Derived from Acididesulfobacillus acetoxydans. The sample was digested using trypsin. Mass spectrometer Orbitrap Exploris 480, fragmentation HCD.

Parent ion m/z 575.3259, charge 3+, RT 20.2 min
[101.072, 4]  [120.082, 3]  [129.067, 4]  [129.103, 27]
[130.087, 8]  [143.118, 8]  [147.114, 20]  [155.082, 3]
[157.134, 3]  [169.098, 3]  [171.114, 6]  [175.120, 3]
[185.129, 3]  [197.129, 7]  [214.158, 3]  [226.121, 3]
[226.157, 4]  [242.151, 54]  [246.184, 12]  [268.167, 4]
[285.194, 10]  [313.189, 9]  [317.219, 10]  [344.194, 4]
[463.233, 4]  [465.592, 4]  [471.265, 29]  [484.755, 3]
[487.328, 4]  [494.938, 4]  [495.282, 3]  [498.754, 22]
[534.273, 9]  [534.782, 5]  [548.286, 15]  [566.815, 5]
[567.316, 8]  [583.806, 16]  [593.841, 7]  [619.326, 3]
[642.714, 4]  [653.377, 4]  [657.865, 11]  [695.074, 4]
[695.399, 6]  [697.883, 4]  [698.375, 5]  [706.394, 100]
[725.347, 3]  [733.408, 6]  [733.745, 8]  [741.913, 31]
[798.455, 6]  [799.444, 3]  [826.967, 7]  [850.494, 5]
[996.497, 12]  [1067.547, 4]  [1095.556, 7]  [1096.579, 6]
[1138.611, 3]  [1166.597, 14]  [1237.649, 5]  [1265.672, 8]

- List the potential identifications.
  AGLAPQMRPDTVAVAVK, secure

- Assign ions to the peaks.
  101.072 a2
129.067 b2
129.103 y1-H2O
130.087 y1-NH3
143.118 internal GL-CO
147.114 y1
157.134 internal LA-CO
169.098 internal AP
171.114 internal GL
185.129 internal LA
214.158 a3
226.121 internal PQ
242.151 b3
246.184 y2
285.194 a4
313.189 b4
317.219 y3
487.328 y5
593.841 y11(2+)
619.326 b12(2+)
657.865 y12(2+)
697.883 y13-NH3(2+)
706.394 y13(2+)
725.347 internal PQMRPD
733.408 y14-NH3(2+)
741.913 y14(2+)
798.455 y15(2+)
826.967 y16(2+)
1237.649 b12

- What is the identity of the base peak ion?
  That's y13(2+) at m/z 706.394, in other words the last 13 residues (PQMRPDTVAVAVK), charge 2+.

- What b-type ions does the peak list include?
  b2, b3, b4 and b12.